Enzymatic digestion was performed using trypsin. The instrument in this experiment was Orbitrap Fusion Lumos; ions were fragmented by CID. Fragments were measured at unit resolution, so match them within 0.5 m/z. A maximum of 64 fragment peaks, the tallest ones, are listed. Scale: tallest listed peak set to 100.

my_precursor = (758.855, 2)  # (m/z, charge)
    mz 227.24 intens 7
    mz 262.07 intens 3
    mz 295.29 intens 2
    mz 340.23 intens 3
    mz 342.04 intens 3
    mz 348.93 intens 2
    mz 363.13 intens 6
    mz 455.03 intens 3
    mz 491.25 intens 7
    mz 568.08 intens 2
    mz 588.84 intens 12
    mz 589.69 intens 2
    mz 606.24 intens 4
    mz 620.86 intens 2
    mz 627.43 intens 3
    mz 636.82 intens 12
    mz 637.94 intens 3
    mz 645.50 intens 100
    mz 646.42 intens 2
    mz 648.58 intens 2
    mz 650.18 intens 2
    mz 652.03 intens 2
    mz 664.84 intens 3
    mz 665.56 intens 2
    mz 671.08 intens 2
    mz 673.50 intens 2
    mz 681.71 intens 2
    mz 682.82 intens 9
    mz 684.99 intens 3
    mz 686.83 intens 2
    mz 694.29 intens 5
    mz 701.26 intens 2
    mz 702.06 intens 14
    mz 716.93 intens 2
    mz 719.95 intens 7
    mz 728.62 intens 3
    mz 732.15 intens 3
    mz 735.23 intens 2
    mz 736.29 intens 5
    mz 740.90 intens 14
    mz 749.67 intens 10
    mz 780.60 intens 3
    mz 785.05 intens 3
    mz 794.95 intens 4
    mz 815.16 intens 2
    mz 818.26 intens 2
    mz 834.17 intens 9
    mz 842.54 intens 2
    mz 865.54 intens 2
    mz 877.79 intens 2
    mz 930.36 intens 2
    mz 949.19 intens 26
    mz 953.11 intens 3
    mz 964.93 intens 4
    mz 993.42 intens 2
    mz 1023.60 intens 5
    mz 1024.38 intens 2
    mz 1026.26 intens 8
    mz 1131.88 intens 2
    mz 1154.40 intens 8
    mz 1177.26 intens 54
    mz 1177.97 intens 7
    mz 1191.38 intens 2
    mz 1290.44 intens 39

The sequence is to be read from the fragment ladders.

Precursor m/z 758.855, charge 2+, neutral mass 1515.695 Da.

Reading from the C-terminal end, the y series starts at water plus a proton (19.018):
y2 262.07: +243.05 = a gap consistent with D + K/Q, or E + N, or G + W, or R + S
y3 363.13: +101.06 = T
y4 491.25: +128.12 = K/Q
y5 606.24: +114.99 = D
y? 834.17: +227.93 = a stretch of undetermined residues
y? 949.19: +115.02 = D
y? 1177.26: +228.07 = C(+125.05)
y? 1290.44: +113.18 = L/I
MH+ - last y ion: 226.26 = a gap consistent with E + P, or L/I + L/I

From a start of one proton (1.007), the b ions read from the N-terminal end:
b2 227.24: +226.23 = a gap consistent with E + P, or L/I + L/I
b3 340.23: +112.99 = L/I
b4 568.08: +227.85 = C(+125.05)
b? 1026.26: +458.18 = a stretch of undetermined residues
b? 1154.40: +128.14 = K/Q
Gap from the last b ion to MH+ - H2O: 344.29 = a stretch of undetermined residues

These singly charged ions give only part of the sequence: <226.23>LC[Nethylmaleimide]D<227.93>D(K/Q)T<243.05>. L = Leu or Ile.

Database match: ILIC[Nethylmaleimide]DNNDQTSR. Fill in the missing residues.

226.23: IL, 226.168 by calculation
227.93: NN, 228.086 by calculation
243.05: SR, 243.133 by calculation
The whole peptide comes to 1515.699 Da, against 1515.695 measured.

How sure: firm, 99%
Peaks accounted for: 262.07: y2 | 363.13: y3 | 491.25: y4 | 606.24: y5 | 834.17: y7 | 949.19: y8 | 1177.26: y9 | 1290.44: y10 | 645.50: y10++ | 227.24: b2 | 340.23: b3 | 568.08: b4 | 1026.26: b8 | 1154.40: b9 | 636.82: y10-H2O++ | 702.06: y11++ or y6-H2O | 749.67: p-H2O++